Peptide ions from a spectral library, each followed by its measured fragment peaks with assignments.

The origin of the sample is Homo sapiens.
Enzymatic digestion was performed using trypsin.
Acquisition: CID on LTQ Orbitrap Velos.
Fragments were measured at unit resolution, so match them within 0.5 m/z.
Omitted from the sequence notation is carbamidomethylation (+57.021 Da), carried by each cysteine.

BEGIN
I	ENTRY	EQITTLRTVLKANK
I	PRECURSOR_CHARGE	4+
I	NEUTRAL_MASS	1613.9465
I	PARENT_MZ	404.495
| Mass | I(rel) | ion |
| ----- | ----- | ----- |
| 187.1 | 11 |  |
| 201.1 | 6 |  |
| 210.0 | 23 |  |
| 227.3 | 7 |  |
| 230.1 | 10 | a2 |
| 236.8 | 24 |  |
| 240.4 | 7 |  |
| 250.9 | 9 |  |
| 273.2 | 8 |  |
| 273.9 | 7 |  |
| 276.1 | 9 |  |
| 289.3 | 6 |  |
| 294.2 | 9 |  |
| 298.2 | 6 |  |
| 307.4 | 6 |  |
| 315.2 | 7 |  |
| 319.2 | 6 |  |
| 321.1 | 7 |  |
| 329.9 | 28 |  |
| 331.1 | 7 |  |
| 332.1 | 11 | y3 |
| 342.6 | 6 |  |
| 343.4 | 12 |  |
| 344.3 | 7 |  |
| 345.3 | 6 |  |
| 346.3 | 6 |  |
| 347.4 | 6 |  |
| 348.4 | 15 |  |
| 350.5 | 7 |  |
| 351.6 | 12 |  |
| 352.3 | 6 |  |
| 354.2 | 7 |  |
| 357.1 | 6 |  |
| 358.3 | 16 |  |
| 359.3 | 8 |  |
| 360.3 | 7 |  |
| 369.3 | 13 |  |
| 370.3 | 10 |  |
| 371.3 | 9 |  |
| 372.5 | 7 |  |
| 376.2 | 7 |  |
| 377.1 | 8 |  |
| 455.5 | 11 |  |
| 456.5 | 52 | y8-H2O(2+) |
| 457.3 | 12 |  |
| 460.3 | 6 | y4 |
| 464.0 | 18 |  |
| 465.3 | 100 | y8(2+) |
| 466.3 | 8 |  |
| 490.6 | 9 |  |
| 491.4 | 12 |  |
| 501.3 | 6 |  |
| 504.1 | 9 |  |
| 505.0 | 10 |  |
| 520.5 | 10 |  |
| 521.8 | 67 | y9(2+) or b9(2+) |
| 522.9 | 12 |  |
| 569.3 | 6 |  |
| 572.4 | 8 | y10(2+) |
| 573.3 | 25 | y5 or b5 |
| 574.3 | 9 |  |
| 578.3 | 7 |  |
| 594.3 | 19 |  |
| 623.2 | 8 | y11(2+) |
END
Probability correct: 0.99